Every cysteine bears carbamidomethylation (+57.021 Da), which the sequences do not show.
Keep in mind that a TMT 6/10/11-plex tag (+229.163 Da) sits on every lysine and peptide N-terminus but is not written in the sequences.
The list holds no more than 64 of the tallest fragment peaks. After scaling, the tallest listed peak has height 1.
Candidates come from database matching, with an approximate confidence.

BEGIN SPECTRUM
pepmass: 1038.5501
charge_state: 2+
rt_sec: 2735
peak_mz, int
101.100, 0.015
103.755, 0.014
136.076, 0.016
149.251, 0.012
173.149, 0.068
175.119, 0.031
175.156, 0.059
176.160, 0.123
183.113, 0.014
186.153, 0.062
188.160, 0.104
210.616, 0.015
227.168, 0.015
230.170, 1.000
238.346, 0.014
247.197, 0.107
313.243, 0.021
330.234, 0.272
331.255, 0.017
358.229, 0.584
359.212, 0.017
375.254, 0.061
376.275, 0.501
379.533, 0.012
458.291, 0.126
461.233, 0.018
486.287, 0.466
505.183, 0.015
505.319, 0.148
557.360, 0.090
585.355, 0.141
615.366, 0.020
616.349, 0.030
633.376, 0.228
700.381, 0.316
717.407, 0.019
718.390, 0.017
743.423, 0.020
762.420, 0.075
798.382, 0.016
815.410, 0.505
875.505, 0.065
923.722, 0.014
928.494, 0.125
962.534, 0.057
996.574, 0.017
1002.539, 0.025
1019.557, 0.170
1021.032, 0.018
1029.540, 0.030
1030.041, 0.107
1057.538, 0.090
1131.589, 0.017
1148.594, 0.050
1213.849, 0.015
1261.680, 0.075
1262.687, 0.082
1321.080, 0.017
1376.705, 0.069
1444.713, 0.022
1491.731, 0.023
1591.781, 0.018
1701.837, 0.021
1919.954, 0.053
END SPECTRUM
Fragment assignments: 230.170 (cleaved tag); 330.234 (a1); 358.229 (b1); 376.275 (y1); 458.291 (a2); 486.287 (b2); 505.319 (y2); 557.360 (a3); 585.355 (b3); 615.366 (y3-H2O); 616.349 (y3-NH3); 633.376 (y3); 700.381 (b4); 762.420 (y4); 798.382 (b5-NH3); 815.410 (b5); 875.505 (y5); 928.494 (b6); 962.534 (y6); 1002.539 (y7-NH3); 1019.557 (y7); 1029.540 (parent-H2O++); 1030.041 (parent-NH3++); 1057.538 (b7); 1148.594 (y8); 1261.680 (y9); 1262.687 (y9 M+1); 1376.705 (y10); 1491.731 (y11); 1701.837 (y13-NH3)
Leading candidate: QQVDDLEGSLEQEK
Probability correct: 0.99
Chemical formula: C82[13C]8H148N20[15N]2O33; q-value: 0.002; Observed mass: 2075.086 Da; Order taken from the database: none

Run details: The sample is from Mus musculus. Experimental condition: strain: C57BL/6 background; material: tibialis anterior muscle; health: mixed: healthy and Duchenne muscular dystrophy models; time: 16 weeks of age; multiplexed genotypes: wild type, mdx, mdx52 (3 mice each); fraction: IEF fraction 08. The sample was digested using trypsin. Setup: Q Exactive, HCD.